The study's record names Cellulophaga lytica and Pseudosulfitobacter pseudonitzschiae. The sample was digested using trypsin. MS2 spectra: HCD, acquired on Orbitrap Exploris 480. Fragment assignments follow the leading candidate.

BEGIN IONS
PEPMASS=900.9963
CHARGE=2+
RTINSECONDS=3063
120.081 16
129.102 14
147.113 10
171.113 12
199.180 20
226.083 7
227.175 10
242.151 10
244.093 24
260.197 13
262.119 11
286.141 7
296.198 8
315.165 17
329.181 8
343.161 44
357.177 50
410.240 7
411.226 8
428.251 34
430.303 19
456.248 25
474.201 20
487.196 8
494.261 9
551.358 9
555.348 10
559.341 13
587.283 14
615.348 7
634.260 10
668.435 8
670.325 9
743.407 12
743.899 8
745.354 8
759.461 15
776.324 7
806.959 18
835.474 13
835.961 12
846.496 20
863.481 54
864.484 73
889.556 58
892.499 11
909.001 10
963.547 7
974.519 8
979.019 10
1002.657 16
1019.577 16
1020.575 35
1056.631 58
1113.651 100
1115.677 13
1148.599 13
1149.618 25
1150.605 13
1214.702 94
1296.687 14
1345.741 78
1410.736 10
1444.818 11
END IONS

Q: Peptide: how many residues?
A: 18 residues.

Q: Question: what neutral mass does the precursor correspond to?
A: A neutral mass of 1799.978 Da follows from (m/z − 1.00728) × 2.

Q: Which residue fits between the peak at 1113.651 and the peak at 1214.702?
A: Gap of 101.051 observed, consistent with residue mass 101.048 for threonine (T).

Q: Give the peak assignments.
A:
- y1-H2O, 129.102
- y1, 147.113
- b2, 171.113
- b3, 242.151
- GAD internal, 244.093
- y2, 260.197
- ADV internal, 286.141
- a4, 329.181
- GADV internal, 343.161
- b4, 357.177
- a5, 428.251
- y4, 430.303
- b5, 456.248
- y5, 559.341
- b6, 587.283
- b7-H2O, 670.325
- b8, 745.354
- y7, 759.461
- y8, 846.496
- y10, 1056.631
- y11, 1113.651
- y12, 1214.702
- y13, 1345.741
- y14, 1444.818

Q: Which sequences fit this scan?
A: IGADVMTGPLSSIEGLLK - very strong, 99%
Likely co-fragmented peptide: LISLQLIKNDMTDAVMFGPDGNNLLPAAVLYKK (4+, m/z 901.49): b2 227.175, y4 551.358, b5 555.348, b6 668.435, y8 889.556